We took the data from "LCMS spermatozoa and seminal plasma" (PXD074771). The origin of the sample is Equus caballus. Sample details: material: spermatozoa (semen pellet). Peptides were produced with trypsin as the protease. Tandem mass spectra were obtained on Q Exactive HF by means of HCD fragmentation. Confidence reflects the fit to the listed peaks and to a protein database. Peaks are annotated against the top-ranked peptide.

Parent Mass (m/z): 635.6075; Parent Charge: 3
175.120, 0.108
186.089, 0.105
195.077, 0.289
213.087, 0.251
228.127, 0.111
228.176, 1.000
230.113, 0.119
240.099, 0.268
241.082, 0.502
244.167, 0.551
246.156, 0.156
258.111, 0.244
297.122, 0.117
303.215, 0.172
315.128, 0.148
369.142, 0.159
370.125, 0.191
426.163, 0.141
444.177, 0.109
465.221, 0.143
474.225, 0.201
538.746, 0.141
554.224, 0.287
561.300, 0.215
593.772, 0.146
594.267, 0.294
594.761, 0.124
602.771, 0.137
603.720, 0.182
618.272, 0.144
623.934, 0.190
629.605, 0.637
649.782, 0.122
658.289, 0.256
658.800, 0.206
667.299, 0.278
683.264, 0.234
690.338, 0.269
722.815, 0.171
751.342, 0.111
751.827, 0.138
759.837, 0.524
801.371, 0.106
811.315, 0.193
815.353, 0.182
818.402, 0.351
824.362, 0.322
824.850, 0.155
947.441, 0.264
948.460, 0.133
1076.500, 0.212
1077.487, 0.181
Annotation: y2 at 303.215, y4 at 561.300, y5 at 690.338, y6 at 818.402, y7 at 947.441, y7++ at 474.225, y8 at 1076.500, y8++ at 538.746, y9++ at 602.771, y10++ at 667.299, y12++ at 759.837, y13++ at 824.362, b2 at 258.111, b4 at 444.177, y6-NH3 at 801.371, y7-H2O++ at 465.221, y9-H2O++ at 593.772, y9-NH3++ at 594.267, y10-H2O++ at 658.289, y11-NH3++ at 722.815, y13-H2O++ at 815.353, b2-H2O at 240.099, b2-NH3 at 241.082, b3-H2O at 369.142, b3-NH3 at 370.125, b4-H2O at 426.163, b5-H2O at 554.224, b6-H2O at 683.264, b7-H2O at 811.315, a2 at 230.113, precursor-H2O+++ at 629.605, int(GQ) at 186.089, int(EGQ-H2O) at 297.122, int(EGQ) at 315.128
Assignment: QEEGQEQEEQEEERK - very strong
Modified residues: none
Calculated mass: 1903.8032 Da
From protein: Acrosin-binding protein (ACRBP, A0A9L0R2I4)
Taxon: Equus caballus
Observed mass: 1903.801 Da
Residues the ladder does not order: Q1-E2, R14-K15